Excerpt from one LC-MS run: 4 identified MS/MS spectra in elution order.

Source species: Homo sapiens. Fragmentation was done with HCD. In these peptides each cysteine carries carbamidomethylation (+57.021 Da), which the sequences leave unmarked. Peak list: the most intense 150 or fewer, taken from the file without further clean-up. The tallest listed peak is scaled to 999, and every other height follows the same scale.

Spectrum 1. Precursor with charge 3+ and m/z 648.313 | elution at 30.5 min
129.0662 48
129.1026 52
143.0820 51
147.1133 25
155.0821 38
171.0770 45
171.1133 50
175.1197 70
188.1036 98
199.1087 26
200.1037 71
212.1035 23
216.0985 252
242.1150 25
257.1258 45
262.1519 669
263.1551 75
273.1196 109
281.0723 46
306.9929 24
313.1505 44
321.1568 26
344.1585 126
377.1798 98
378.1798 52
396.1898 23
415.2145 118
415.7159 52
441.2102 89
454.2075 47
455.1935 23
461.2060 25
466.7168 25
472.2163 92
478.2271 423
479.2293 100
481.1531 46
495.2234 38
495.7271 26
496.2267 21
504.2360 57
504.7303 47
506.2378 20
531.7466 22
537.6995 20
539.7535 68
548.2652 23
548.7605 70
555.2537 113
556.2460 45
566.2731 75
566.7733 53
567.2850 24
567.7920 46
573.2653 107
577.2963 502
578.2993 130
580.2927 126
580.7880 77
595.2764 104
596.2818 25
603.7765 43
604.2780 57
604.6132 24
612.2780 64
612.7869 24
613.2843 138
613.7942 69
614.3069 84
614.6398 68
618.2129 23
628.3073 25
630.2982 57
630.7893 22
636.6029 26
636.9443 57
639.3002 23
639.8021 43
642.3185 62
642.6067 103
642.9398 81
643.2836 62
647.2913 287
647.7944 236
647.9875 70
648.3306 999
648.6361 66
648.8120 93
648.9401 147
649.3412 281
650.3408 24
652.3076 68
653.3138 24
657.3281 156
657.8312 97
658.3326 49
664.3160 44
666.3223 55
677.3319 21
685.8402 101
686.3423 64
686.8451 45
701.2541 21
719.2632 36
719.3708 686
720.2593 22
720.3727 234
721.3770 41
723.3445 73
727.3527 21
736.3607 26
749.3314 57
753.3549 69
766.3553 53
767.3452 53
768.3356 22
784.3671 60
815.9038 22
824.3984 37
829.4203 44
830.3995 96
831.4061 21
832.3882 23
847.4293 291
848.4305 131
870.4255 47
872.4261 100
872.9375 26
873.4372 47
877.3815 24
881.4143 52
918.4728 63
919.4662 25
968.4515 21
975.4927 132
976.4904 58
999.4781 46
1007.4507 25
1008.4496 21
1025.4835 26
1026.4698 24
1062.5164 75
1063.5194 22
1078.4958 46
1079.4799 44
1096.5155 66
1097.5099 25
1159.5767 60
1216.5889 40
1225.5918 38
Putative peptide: NTGAQTGPGPSGAQAAVTDSR
Estimated probability: 99%
Observed mass: 1941.917 Da
Ions assigned:
* 129.0662 = int GA
* 143.0820 = int AA
* 155.0821 = int GP
* 171.1133 = int AV
* 175.1197 = y1+
* 188.1036 = a2+
* 200.1037 = int AQ
* 212.1035 = int GPG
* 216.0985 = b2+
* 242.1150 = int GPS
* 257.1258 = int GAQ
* 262.1519 = y2+
* 263.1551 = y2+ iso1
* 273.1196 = b3+
* 313.1505 = int TGPG
* 344.1585 = b4+
* 377.1798 = y3+
* 378.1798 = y3+ iso1
* 396.1898 = int PGPSG
* 415.2145 = y8-H2O++
* 415.7159 = y8-H2O++ iso1
* 441.2102 = int PSGAQ
* 454.2075 = b5-H2O+
* 455.1935 = b5-NH3+
* 461.2060 = y4-NH3+
* 472.2163 = b5+
* 478.2271 = y4+
* 479.2293 = y4+ iso1
* 555.2537 = b6-H2O+
* 573.2653 = b6+
* 577.2963 = y5+
* 578.2993 = y5+ iso1
* 580.2927 = y12++
* 612.2780 = b7-H2O+
* 657.3281 = y14++
* 657.8312 = y14++ iso1
* 658.3326 = y14++ iso2
* 677.3319 = y15-NH3++
* 685.8402 = y15++
* 686.3423 = y15++ iso1
* 686.8451 = y15++ iso2
* 719.3708 = y7+
* 720.3727 = y7+ iso1
* 721.3770 = y7+ iso2
* 736.3607 = y16++
* 766.3553 = b9-H2O+
* 784.3671 = b9+
* 829.4203 = y8-H2O+
* 830.3995 = y8-NH3+
* 831.4061 = y8-NH3+ iso1
* 847.4293 = y8+
* 848.4305 = y8+ iso1
* 881.4143 = b10+
* 918.4728 = y9+
* 968.4515 = b11+
* 975.4927 = y10+
* 976.4904 = y10+ iso1
* 1007.4507 = b12-H2O+
* 1008.4496 = b12-H2O+ iso1
* 1062.5164 = y11+
* 1063.5194 = y11+ iso1
* 1078.4958 = b13-H2O+
* 1079.4799 = b13-NH3+
* 1096.5155 = b13+
* 1097.5099 = b13+ iso1
* 1159.5767 = y12+
* 1216.5889 = y13+

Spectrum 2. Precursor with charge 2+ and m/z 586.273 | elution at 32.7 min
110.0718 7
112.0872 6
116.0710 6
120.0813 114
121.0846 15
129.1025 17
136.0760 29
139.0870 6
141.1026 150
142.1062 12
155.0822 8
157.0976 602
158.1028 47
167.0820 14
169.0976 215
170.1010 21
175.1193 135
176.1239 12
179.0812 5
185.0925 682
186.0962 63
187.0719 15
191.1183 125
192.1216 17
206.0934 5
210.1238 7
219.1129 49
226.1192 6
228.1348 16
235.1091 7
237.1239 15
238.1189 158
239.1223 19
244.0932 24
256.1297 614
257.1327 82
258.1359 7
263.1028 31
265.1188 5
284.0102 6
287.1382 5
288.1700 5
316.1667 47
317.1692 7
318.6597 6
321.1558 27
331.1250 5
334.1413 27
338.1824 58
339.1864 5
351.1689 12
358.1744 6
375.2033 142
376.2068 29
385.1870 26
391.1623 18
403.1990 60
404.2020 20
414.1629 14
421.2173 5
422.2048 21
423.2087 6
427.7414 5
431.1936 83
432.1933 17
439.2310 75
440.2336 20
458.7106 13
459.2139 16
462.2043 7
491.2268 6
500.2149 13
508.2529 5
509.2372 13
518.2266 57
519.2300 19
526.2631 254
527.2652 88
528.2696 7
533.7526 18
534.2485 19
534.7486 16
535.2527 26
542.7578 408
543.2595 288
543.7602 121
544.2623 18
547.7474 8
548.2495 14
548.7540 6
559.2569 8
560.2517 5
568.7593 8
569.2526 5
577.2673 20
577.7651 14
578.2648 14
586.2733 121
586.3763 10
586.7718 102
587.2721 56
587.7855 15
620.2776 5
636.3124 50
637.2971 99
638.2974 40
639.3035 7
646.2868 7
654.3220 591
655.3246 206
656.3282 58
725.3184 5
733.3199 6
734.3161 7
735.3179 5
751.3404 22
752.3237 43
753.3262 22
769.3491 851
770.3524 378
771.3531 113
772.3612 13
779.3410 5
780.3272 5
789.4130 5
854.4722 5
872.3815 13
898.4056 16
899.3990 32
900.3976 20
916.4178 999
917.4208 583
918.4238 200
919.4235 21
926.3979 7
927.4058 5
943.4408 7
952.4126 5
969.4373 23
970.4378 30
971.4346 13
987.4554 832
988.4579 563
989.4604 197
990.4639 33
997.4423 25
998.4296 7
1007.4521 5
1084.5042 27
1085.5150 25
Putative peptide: SPAFDQSTYR
Estimated probability: 99%
Observed mass: 1170.531 Da
Ions assigned:
* 112.0872 = imm(R-NH3)
* 120.0813 = imm(F)
* 121.0846 = imm(F) iso1
* 136.0760 = imm(Y)
* 141.1026 = int PA-CO
* 142.1062 = int PA-CO iso1
* 157.0976 = a2+
* 158.1028 = a2+ iso1
* 167.0820 = b2-H2O+
* 169.0976 = int PA
* 170.1010 = int PA iso1
* 175.1193 = y1+
* 176.1239 = y1+ iso1
* 185.0925 = b2+
* 186.0962 = b2+ iso1
* 191.1183 = int AF-CO
* 192.1216 = int AF-CO iso1
* 219.1129 = int AF
* 228.1348 = a3+
* 235.1091 = int FD-CO
* 237.1239 = int TY-CO
* 238.1189 = b3-H2O+
* 239.1223 = b3-H2O+ iso1
* 244.0932 = int DQ
* 256.1297 = b3+
* 257.1327 = b3+ iso1
* 258.1359 = b3+ iso2
* 263.1028 = int FD
* 265.1188 = int TY
* 316.1667 = int PAF
* 317.1692 = int PAF iso1
* 318.6597 = y5-H2O++
* 321.1558 = y2-NH3+
* 331.1250 = int DQS
* 334.1413 = int AFD
* 338.1824 = y2+
* 339.1864 = y2+ iso1
* 375.2033 = a4+
* 376.2068 = a4+ iso1
* 385.1870 = b4-H2O+
* 391.1623 = int FDQ
* 403.1990 = b4+
* 404.2020 = b4+ iso1
* 421.2173 = y3-H2O+
* 422.2048 = y3-NH3+
* 423.2087 = y3-NH3+ iso1
* 431.1936 = int PAFD
* 432.1933 = int PAFD iso1
* 439.2310 = y3+
* 440.2336 = y3+ iso1
* 458.7106 = y7++
* 500.2149 = b5-H2O+
* 508.2529 = y4-H2O+
* 509.2372 = y4-NH3+
* 518.2266 = b5+
* 519.2300 = b5+ iso1
* 526.2631 = y4+
* 527.2652 = y4+ iso1
* 528.2696 = y4+ iso2
* 533.7526 = y9-H2O++
* 534.2485 = y9-NH3++
* 534.7486 = y9-NH3++ iso1
* 542.7578 = y9++
* 543.2595 = y9++ iso1
* 543.7602 = y9++ iso2
* 544.2623 = y9++ iso3
* 577.2673 = prec-H2O++
* 577.7651 = prec-H2O++ iso1
* 578.2648 = prec-H2O++ iso2
* 586.2733 = prec++
* 586.7718 = prec++ iso1
* 587.2721 = prec++ iso2
* 636.3124 = y5-H2O+
* 637.2971 = y5-NH3+
* 638.2974 = y5-NH3+ iso1
* 639.3035 = y5-NH3+ iso2
* 646.2868 = b6+
* 654.3220 = y5+
* 655.3246 = y5+ iso1
* 656.3282 = y5+ iso2
* 733.3199 = b7+
* 751.3404 = y6-H2O+
* 752.3237 = y6-NH3+
* 753.3262 = y6-NH3+ iso1
* 769.3491 = y6+
* 770.3524 = y6+ iso1
* 771.3531 = y6+ iso2
* 772.3612 = y6+ iso3
* 898.4056 = y7-H2O+
* 899.3990 = y7-NH3+
* 900.3976 = y7-NH3+ iso1
* 916.4178 = y7+
* 917.4208 = y7+ iso1
* 918.4238 = y7+ iso2
* 919.4235 = y7+ iso3
* 969.4373 = y8-H2O+
* 970.4378 = y8-NH3+
* 971.4346 = y8-NH3+ iso1
* 987.4554 = y8+
* 988.4579 = y8+ iso1
* 989.4604 = y8+ iso2
* 990.4639 = y8+ iso3
* 1084.5042 = y9+
* 1085.5150 = y9+ iso1

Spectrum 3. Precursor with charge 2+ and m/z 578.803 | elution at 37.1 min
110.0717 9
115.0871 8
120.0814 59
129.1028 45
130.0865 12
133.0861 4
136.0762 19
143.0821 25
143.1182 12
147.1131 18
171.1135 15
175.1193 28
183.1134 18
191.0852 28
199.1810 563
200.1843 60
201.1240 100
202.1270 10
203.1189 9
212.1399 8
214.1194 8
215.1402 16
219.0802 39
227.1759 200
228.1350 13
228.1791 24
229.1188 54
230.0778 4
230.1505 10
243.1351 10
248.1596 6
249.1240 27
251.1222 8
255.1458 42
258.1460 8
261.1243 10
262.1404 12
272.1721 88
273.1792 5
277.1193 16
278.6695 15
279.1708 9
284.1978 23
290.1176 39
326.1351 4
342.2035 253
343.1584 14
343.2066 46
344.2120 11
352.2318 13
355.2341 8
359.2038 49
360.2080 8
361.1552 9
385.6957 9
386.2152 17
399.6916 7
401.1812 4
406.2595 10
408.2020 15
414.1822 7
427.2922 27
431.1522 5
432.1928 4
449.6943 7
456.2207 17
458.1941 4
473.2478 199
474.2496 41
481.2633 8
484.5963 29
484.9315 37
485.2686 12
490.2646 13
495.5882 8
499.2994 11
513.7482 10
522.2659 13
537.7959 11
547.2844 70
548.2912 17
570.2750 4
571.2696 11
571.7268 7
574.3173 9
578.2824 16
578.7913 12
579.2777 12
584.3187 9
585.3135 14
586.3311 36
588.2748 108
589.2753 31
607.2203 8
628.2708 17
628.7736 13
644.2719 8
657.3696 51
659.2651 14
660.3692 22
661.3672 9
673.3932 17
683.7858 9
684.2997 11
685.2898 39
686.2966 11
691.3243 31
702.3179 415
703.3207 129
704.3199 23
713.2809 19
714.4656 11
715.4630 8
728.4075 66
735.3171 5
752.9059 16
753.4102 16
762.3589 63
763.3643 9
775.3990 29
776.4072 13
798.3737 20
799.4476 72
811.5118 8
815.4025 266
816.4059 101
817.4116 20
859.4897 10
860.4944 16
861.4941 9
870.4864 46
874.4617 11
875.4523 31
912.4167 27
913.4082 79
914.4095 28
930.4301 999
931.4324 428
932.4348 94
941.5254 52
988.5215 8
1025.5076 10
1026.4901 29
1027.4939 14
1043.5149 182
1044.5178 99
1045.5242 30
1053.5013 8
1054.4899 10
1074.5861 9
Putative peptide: ILDINDNSPR
Estimated probability: 99%
Observed mass: 1155.591 Da
Ions assigned:
* 175.1193 = y1+
* 199.1810 = a2+
* 200.1843 = a2+ iso1
* 201.1240 = int LD-CO
* 202.1270 = int LD-CO iso1
* 227.1759 = b2+
* 228.1350 = int IN
* 228.1791 = b2+ iso1
* 229.1188 = int LD
* 230.0778 = int ND
* 255.1458 = y2-NH3+
* 272.1721 = y2+
* 342.2035 = b3+
* 343.2066 = b3+ iso1
* 344.2120 = b3+ iso2
* 359.2038 = y3+
* 360.2080 = y3+ iso1
* 399.6916 = y7-NH3++
* 408.2020 = y7++
* 431.1522 = int NDNS
* 456.2207 = y4-NH3+
* 473.2478 = y4+
* 474.2496 = y4+ iso1
* 513.7482 = y9-NH3++
* 522.2659 = y9++
* 588.2748 = y5+
* 589.2753 = y5+ iso1
* 685.2898 = y6-NH3+
* 686.2966 = y6-NH3+ iso1
* 702.3179 = y6+
* 703.3207 = y6+ iso1
* 704.3199 = y6+ iso2
* 798.3737 = y7-NH3+
* 815.4025 = y7+
* 816.4059 = y7+ iso1
* 817.4116 = y7+ iso2
* 912.4167 = y8-H2O+
* 913.4082 = y8-NH3+
* 914.4095 = y8-NH3+ iso1
* 930.4301 = y8+
* 931.4324 = y8+ iso1
* 932.4348 = y8+ iso2
* 1025.5076 = y9-H2O+
* 1026.4901 = y9-NH3+
* 1027.4939 = y9-NH3+ iso1
* 1043.5149 = y9+
* 1044.5178 = y9+ iso1
* 1045.5242 = y9+ iso2

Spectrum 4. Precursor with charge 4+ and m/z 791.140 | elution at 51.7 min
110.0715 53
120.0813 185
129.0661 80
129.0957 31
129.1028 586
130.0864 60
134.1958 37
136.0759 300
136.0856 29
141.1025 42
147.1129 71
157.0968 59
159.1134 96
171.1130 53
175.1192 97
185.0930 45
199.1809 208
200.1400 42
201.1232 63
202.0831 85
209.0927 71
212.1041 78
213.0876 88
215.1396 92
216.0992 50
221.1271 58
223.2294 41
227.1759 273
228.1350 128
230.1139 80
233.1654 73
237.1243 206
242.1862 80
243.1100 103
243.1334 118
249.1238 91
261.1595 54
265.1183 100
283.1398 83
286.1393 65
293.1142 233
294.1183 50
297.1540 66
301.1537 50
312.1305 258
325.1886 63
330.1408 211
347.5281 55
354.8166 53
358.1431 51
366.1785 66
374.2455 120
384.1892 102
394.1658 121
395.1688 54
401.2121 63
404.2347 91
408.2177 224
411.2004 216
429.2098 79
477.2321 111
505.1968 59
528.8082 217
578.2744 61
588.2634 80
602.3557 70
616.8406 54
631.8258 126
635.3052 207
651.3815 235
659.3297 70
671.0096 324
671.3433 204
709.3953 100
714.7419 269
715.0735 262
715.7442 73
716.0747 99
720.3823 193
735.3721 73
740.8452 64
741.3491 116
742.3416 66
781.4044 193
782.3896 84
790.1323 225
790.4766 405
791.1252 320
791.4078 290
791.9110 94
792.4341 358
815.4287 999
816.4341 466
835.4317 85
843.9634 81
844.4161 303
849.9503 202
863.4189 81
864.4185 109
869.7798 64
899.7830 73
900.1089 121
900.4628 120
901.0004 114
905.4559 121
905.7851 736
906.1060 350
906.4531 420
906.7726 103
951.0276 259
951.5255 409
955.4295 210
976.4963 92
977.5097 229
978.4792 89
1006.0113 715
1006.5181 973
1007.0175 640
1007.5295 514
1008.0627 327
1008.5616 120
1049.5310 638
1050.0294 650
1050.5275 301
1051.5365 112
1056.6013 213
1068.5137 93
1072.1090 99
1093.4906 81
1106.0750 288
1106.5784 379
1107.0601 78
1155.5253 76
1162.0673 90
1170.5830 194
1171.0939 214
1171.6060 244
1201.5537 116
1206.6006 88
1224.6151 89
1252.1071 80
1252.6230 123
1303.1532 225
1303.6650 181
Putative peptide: GANSVQ[+0.9840]TYELSPSEHFELDLKPLQENSK
Estimated probability: 90%
Observed mass: 3160.531 Da
Ions assigned:
* 110.0715 = imm(H)
* 120.0813 = imm(F)
* 129.0661 = b2+
* 129.1028 = y1-H2O+
* 130.0864 = y1-NH3+
* 136.0759 = imm(Y)
* 147.1129 = y1+
* 230.1139 = y4-H2O++
* 243.1100 = b3+
* 283.1398 = int NSV-H2O
* 301.1537 = int NSV
* 312.1305 = b4-H2O+
* 330.1408 = b4+
* 401.2121 = a5+
* 408.2177 = y7++
* 411.2004 = b5-H2O+
* 429.2098 = b5+
* 477.2321 = y4+
* 528.8082 = y9++
* 588.2634 = y5-NH3+
* 671.0096 = y17+++
* 671.3433 = y17+++ iso1
* 815.4287 = y7+
* 816.4341 = y7+ iso1
* 905.4559 = y15-NH3++
* 1006.0113 = y17++
* 1006.5181 = y17++ iso1
* 1007.0175 = y17++ iso2
* 1049.5310 = y18++
* 1050.0294 = y18++ iso1
* 1050.5275 = y18++ iso2
* 1056.6013 = y9+
* 1106.0750 = y19++
* 1106.5784 = y19++ iso1
* 1162.0673 = y20-NH3++
* 1170.5830 = y20++
* 1171.0939 = y20++ iso1